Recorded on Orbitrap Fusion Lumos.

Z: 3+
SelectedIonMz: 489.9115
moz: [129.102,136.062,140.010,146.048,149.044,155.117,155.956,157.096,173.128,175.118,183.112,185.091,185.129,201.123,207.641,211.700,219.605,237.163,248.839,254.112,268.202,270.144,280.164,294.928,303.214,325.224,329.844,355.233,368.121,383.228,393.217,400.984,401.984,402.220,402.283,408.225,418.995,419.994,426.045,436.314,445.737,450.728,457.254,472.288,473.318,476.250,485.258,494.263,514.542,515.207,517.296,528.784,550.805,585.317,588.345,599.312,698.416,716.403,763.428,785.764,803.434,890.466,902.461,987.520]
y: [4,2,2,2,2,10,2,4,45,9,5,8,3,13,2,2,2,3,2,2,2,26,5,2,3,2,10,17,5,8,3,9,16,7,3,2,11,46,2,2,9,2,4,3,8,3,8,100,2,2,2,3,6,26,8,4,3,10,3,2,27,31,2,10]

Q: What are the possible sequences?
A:
#1 SLS[Phospho]LPSSGADAVKR	almost certain

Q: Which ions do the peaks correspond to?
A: {"157.096": "int(PS-CO)", "173.128": "a(2)", "175.118": "y(1)", "183.112": "b(2)-H2O", "185.091": "int(PS)", "201.123": "b(2)", "237.163": "y(4)^2+", "270.144": "b(3)-H3PO4", "303.214": "y(2)", "368.121": "b(3)", "383.228": "b(4)-H3PO4", "393.217": "y(8)-H2O^2+", "402.220": "y(8)^2+", "402.283": "y(3)", "445.737": "y(9)^2+", "457.254": "parent-H3PO4^3+", "473.318": "y(4)", "485.258": "y(10)-H2O^2+", "494.263": "y(10)^2+", "515.207": "int(PSSGAD)", "550.805": "y(11)^2+", "585.317": "y(12)-H3PO4^2+", "588.345": "y(5)", "716.403": "y(7)", "803.434": "y(8)", "890.466": "y(9)", "987.520": "y(10)"}

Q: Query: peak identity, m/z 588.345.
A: mz=588.345; ion=y(5); description=the last 5 residues (DAVKR), charge 1+